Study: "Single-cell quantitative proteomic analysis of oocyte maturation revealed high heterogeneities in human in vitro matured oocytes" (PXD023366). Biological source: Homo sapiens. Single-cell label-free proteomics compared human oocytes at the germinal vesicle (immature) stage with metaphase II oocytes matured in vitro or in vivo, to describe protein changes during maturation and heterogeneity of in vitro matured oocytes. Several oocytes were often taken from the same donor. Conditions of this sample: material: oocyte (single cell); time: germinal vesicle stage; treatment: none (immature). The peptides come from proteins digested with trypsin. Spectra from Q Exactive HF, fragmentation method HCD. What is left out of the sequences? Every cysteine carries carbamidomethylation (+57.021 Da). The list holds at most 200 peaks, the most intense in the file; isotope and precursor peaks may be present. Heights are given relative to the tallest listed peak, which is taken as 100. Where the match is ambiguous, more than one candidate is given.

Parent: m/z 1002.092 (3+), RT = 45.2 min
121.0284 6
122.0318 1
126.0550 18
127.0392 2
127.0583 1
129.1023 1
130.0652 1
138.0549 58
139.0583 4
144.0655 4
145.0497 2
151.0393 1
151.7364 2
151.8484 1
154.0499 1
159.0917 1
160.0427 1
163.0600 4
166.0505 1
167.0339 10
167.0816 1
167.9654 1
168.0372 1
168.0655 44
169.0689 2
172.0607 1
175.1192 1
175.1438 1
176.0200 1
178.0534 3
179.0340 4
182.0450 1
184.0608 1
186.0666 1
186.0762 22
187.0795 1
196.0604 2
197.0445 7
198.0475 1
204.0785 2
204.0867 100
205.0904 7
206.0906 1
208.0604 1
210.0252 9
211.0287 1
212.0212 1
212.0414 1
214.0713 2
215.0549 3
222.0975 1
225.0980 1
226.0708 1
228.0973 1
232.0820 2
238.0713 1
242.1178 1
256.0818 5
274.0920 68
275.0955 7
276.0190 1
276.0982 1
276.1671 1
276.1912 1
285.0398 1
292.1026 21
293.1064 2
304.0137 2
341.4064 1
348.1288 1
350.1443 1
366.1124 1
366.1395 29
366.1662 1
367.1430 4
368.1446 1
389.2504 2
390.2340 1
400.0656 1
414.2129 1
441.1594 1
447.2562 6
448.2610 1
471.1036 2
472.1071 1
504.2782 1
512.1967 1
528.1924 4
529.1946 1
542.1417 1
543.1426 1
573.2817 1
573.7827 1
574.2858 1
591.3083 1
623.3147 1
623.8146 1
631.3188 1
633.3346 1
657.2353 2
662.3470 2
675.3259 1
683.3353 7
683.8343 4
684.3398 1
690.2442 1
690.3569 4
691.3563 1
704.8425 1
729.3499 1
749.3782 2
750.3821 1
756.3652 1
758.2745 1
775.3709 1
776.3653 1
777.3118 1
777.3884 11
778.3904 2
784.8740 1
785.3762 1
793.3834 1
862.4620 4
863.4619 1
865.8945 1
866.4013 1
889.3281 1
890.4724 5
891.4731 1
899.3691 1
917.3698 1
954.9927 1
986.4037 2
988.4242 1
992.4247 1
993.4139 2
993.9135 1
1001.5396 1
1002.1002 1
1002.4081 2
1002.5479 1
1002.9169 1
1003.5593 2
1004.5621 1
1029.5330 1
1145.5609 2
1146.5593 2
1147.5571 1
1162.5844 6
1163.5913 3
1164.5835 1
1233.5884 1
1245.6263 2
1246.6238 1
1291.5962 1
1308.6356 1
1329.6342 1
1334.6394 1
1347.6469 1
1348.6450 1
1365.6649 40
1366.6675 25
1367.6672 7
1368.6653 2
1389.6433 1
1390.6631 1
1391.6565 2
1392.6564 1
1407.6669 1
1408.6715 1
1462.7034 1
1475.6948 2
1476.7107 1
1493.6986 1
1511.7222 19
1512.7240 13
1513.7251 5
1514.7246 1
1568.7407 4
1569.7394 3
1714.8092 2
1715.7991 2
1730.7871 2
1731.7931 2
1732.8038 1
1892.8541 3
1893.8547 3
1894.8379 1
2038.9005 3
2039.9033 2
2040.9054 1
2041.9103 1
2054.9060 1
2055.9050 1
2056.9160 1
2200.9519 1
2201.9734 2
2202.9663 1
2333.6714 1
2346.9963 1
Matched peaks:
- HexNAc, 204.09
- NeuAc-H2O, 274.09
- HexNAc fragment, 138.05
- HexNAc-2H2O, 168.07
- Y1, 1365.66
- HexHexNAc, 366.14
- Y1 iso1, 1366.67
- HexNAc-H2O, 186.08
- NeuAc, 292.10
- Y1+Fuc, 1511.72
- Y1+Fuc iso1, 1512.72
- Y1++, 683.34
- Y1 iso2, 1367.67
- HexNAc iso1, 205.09
- NeuAc-H2O iso1, 275.10
- Y0, 1162.58
- Y1+Fuc iso2, 1513.73
- HexNAc fragment, 144.07
- Y2, 1568.74
- Y1++ iso1, 683.83
- HexHexNAc iso1, 367.14
- HexNAc fragment iso1, 139.06
- Hex2HexNAc, 528.19
- y8, 862.46
- Y0 iso1, 1163.59
- Y2 iso1, 1569.74
- Y4, 1892.85
- Y4 iso1, 1893.85
- HexNAc-2H2O iso1, 169.07
- y7, 749.38
- NeuAc iso1, 293.11
- y3, 389.25
- Y2+Fuc, 1714.81
- HexHexNAcNeuAc, 657.24
- Y3, 1730.79
- Y2+Fuc iso1, 1715.80
- Y1 iso3, 1368.67
- Y3 iso1, 1731.79
- y6, 662.35
- y5, 591.31
- y1, 175.12
- Y2++, 784.87
- HexNAc-H2O iso1, 187.08
- Y5, 2054.91
- HexHexNAcFuc, 512.20
- y5-NH3, 574.29
- Y5 iso1, 2055.91
- Y1+Fuc iso3, 1514.72
- Y2++ iso1, 785.38
- Hex2HexNAc iso1, 529.19
- Y1++ iso2, 684.34
- y8 iso1, 863.46
- HexHexNAc iso2, 368.14
- Y5 iso2, 2056.92
- y7 iso1, 750.38
- Y3 iso2, 1732.80
- NeuAc-H2O iso2, 276.10
Leading candidate: WNLSASDITR carrying about 1841 Da of N-glycan of unsettled composition, taking the precursor as the M+1 isotope peak
Certainty: 90%
Precursor neutral mass: 3003.254 Da